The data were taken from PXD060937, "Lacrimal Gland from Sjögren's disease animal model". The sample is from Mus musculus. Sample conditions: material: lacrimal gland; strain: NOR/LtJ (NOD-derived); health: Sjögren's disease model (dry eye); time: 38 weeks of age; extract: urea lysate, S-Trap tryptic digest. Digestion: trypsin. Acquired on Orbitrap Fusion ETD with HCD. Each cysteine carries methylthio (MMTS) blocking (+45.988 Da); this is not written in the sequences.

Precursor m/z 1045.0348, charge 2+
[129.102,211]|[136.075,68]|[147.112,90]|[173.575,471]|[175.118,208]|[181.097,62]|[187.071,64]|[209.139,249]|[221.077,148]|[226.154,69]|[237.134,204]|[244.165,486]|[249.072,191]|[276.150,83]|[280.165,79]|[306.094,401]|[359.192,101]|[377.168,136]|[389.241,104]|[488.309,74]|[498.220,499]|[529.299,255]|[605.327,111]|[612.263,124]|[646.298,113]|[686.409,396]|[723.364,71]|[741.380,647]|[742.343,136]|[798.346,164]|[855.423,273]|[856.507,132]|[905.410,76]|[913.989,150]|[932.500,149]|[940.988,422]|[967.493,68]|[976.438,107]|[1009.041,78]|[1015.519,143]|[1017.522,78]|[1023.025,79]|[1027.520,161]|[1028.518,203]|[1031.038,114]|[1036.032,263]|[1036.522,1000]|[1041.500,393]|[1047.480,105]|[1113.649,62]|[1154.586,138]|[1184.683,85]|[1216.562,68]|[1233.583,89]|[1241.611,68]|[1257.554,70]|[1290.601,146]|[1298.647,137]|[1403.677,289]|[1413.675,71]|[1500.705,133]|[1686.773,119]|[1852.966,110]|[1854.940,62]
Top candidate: HVGGPMYYAASVGLPTVLEK, probability 0.90
Monoisotopic mass: 2088.0714 Da; Intensity explained: 37%; Source protein: Peroxisomal bifunctional enzyme (Ehhadh, Q9DBM2); Position in protein: 654-673; Species: Mus musculus; Stretches of unproven order: H1-V2, G3-Y7, S11-V12
Ion assignments:
129.102: y1-H2O
136.075: immonium Y
147.112: y1
209.139: a2
237.134: b2
276.150: y2
389.241: y3
488.309: y4
686.409: y6
742.343: b7
856.507: y8
905.410: b8
967.493: y19-H2O++
976.438: b9
1036.032: precursor-H2O++
1036.522: precursor-NH3++
1047.480: b10
1113.649: y11
1184.683: y12
1233.583: b12
1290.601: b13
1403.677: b14
1500.705: b15
1852.966: y18
Probably co-isolated: CVGVGESDGSIWNPDGIDPK [z=2] - y2 244.165, b2 249.072, b3 306.094, y3 359.192, y5 529.299, y7 741.380, y8 855.423, y9 1041.500, y10 1154.586, y11 1241.611, y12 1298.647, y13 1413.675, y16 1686.773